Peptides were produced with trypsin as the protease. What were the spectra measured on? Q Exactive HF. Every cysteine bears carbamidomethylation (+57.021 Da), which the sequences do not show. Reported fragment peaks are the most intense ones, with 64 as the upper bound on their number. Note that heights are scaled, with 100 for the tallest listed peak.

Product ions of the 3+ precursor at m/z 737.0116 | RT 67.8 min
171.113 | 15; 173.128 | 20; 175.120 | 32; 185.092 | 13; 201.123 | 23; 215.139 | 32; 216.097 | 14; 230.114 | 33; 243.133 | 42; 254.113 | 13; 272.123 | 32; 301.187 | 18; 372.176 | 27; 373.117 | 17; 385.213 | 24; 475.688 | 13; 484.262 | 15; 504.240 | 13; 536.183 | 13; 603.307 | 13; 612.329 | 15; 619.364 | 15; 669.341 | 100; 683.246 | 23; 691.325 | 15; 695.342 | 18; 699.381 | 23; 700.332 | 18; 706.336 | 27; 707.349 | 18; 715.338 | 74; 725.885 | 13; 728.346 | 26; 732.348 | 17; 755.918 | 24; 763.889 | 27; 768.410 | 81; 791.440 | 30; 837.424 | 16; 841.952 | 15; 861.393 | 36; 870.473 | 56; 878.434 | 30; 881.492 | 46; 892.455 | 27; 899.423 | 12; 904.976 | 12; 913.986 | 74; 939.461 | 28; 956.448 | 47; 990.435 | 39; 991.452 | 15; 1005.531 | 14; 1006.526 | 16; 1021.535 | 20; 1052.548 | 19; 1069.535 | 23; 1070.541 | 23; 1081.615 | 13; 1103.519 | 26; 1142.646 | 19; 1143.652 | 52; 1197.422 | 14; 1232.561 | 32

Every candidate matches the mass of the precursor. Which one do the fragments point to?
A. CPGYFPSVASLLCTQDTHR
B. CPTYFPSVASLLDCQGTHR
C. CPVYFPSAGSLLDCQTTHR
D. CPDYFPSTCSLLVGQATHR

Answer: D

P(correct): 99%
Ion assignments: {"175.120": "y1+", "373.117": "b3+", "484.262": "y4+", "536.183": "b4+", "612.329": "y5+", "669.341": "y6+", "683.246": "b5+", "763.889": "y14++", "768.410": "y7+", "837.424": "y15++", "881.492": "y8+", "1081.615": "y10+", "1197.422": "b10-H2O+"}
Likely interfering peptide: IEELEEEVEAER, 2+, precursor 737.85. Ions: b2+ 243.133, b3+ 372.176, y4+ 504.240, y5+ 603.307, y6+ 732.348, y7+ 861.393, y8+ 990.435, y9+ 1103.519, y10+ 1232.561